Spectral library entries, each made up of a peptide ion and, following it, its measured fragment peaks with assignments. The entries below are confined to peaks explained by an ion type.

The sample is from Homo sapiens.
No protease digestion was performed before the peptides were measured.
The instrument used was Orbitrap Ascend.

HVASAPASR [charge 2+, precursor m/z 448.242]
- productMz: 110.071 y: 21 label: Imm-H
- productMz: 175.119 y: 3 label: y1
- productMz: 209.140 y: 38 label: a2
- productMz: 237.135 y: 23 label: b2
- productMz: 290.161 y: 6 label: b3-H2O
- productMz: 308.172 y: 2 label: b3
- productMz: 413.212 y: 4 label: y4-NH3
- productMz: 430.241 y: 5 label: y4
- productMz: 439.234 y: 2 label: parent-H2O(2+)
- productMz: 501.279 y: 2 label: y5
- productMz: 588.310 y: 13 label: y6
- productMz: 641.334 y: 2 label: y7-H2O
- productMz: 659.348 y: 100 label: y7
- productMz: 740.409 y: 2 label: y8-H2O
- productMz: 758.415 y: 35 label: y8
Confidence: very high

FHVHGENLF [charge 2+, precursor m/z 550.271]
- productMz: 110.071 y: 4 label: Imm-H
- productMz: 120.081 y: 24 label: Imm-F
- productMz: 166.087 y: 10 label: y1
- productMz: 200.140 y: 3 label: int NL-CO
- productMz: 228.135 y: 2 label: int NL
- productMz: 237.135 y: 2 label: int HV
- productMz: 279.171 y: 4 label: y2
- productMz: 285.135 y: 7 label: b2
- productMz: 354.166 y: 3 label: b6(2+)
- productMz: 384.203 y: 4 label: b3
- productMz: 402.676 y: 2 label: b7-NH3(2+)
- productMz: 438.174 y: 3 label: int HGEN
- productMz: 521.263 y: 3 label: b4
- productMz: 541.761 y: 2 label: parent-NH3(2+)
- productMz: 707.330 y: 3 label: b6
- productMz: 793.375 y: 4 label: a7
- productMz: 815.407 y: 2 label: y7
- productMz: 821.371 y: 100 label: b7
- productMz: 934.453 y: 46 label: b8
- productMz: 1099.533 y: 10 label: parent
Confidence: very high

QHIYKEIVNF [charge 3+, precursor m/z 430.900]
- productMz: 110.071 y: 3 label: Imm-H
- productMz: 120.081 y: 100 label: Imm-F
- productMz: 136.076 y: 4 label: Imm-Y
- productMz: 166.087 y: 25 label: y1
- productMz: 248.115 y: 12 label: b2-H2O
- productMz: 249.098 y: 38 label: b2-NH3
- productMz: 263.103 y: 5 label: y2-NH3
- productMz: 266.125 y: 6 label: b2
- productMz: 361.199 y: 6 label: b3-H2O
- productMz: 362.182 y: 16 label: b3-NH3
- productMz: 371.229 y: 3 label: int KEI
- productMz: 379.209 y: 9 label: b3
- productMz: 524.262 y: 7 label: b4-H2O
- productMz: 525.245 y: 9 label: b4-NH3
- productMz: 534.293 y: 5 label: int IYKE
- productMz: 542.273 y: 7 label: b4
- productMz: 653.341 y: 5 label: b5-NH3
- productMz: 781.402 y: 14 label: b6-H2O
- productMz: 782.385 y: 22 label: b6-NH3
- productMz: 799.410 y: 5 label: b6
- productMz: 894.482 y: 21 label: b7-H2O
- productMz: 895.468 y: 19 label: b7-NH3
- productMz: 912.490 y: 11 label: b7
- productMz: 1108.581 y: 10 label: b9-NH3
Confidence: very high

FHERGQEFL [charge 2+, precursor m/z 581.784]
- productMz: 110.071 y: 10 label: Imm-H
- productMz: 120.081 y: 21 label: Imm-F
- productMz: 132.102 y: 3 label: y1
- productMz: 257.139 y: 4 label: a2
- productMz: 279.171 y: 6 label: y2
- productMz: 285.134 y: 18 label: b2
- productMz: 378.184 y: 6 label: b6(2+)
- productMz: 414.178 y: 4 label: b3
- productMz: 434.192 y: 4 label: b7-NH3(2+)
- productMz: 480.230 y: 3 label: int HERG
- productMz: 570.278 y: 3 label: b4
- productMz: 727.361 y: 3 label: a6
- productMz: 749.396 y: 6 label: y6
- productMz: 755.361 y: 8 label: b6
- productMz: 856.409 y: 20 label: a7
- productMz: 867.379 y: 4 label: b7-NH3
- productMz: 878.437 y: 31 label: y7
- productMz: 884.401 y: 100 label: b7
- productMz: 1003.475 y: 29 label: a8
- productMz: 1015.498 y: 34 label: y8
- productMz: 1031.470 y: 65 label: b8
Confidence: very high